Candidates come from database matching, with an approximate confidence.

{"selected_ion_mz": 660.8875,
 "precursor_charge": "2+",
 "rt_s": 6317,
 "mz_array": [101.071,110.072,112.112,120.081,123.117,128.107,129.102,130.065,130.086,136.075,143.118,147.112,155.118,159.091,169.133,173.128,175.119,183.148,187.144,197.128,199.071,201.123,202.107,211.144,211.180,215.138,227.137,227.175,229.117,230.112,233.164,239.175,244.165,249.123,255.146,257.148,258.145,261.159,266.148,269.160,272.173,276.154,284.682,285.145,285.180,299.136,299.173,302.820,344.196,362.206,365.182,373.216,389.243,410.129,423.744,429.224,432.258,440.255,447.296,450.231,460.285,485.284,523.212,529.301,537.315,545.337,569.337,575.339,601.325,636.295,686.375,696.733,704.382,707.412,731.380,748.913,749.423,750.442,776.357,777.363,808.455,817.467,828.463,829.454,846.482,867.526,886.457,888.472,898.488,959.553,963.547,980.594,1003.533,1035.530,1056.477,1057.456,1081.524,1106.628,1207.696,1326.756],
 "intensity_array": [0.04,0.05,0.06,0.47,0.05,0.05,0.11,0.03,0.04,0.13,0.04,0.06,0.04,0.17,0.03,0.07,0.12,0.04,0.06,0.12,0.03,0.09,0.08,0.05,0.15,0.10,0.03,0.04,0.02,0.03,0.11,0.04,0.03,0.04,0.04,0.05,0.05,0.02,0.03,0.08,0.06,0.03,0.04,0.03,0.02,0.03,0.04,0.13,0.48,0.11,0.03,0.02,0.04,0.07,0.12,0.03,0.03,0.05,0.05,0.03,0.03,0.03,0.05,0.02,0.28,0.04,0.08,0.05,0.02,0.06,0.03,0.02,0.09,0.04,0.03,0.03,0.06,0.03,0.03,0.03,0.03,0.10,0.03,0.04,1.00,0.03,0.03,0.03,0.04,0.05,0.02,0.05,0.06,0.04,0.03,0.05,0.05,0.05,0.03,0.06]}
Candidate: LTFIPGFIGSLR
Confidence: 0.99
Next best: none in contention
Mods: none; Chemical formula: C64H101N15O15; Precursor error: +0.2 ppm; Matched intensity: 45%; Stretches of unproven order: G6-F7, G9-L11
What each peak is: immonium F at 120.081, y1 at 175.119, IP-CO internal at 183.148, a2 at 187.144, b2-H2O at 197.128, IP internal at 211.144, b2 at 215.138, FI-CO internal at 233.164, TF internal at 249.123, IGS internal at 258.145, FI internal at 261.159, b3-H2O at 344.196, b3 at 362.206, y8^2 at 423.744, y4 at 432.258, y5 at 545.337, y7 at 749.423, y8-H2O at 828.463, y8-NH3 at 829.454, y8 at 846.482, y9 at 959.553, y10 at 1106.628, y11 at 1207.696
Likely interfering peptide: LSTQVKPLIWIESVIEK/3 at m/z 661.72, with y1 at 147.112, b2 at 201.123, y2 at 276.154, y5 at 575.339, y6 at 704.382, y7 at 817.467, b8 at 867.526, y11 at 1326.756

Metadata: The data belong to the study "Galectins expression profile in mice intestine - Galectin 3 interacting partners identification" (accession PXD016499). The material is from Mus musculus. Experimental condition: strain: C57BL/6; material: jejunum enterocytes. Digestion enzyme: trypsin. Fragmentation used: HCD.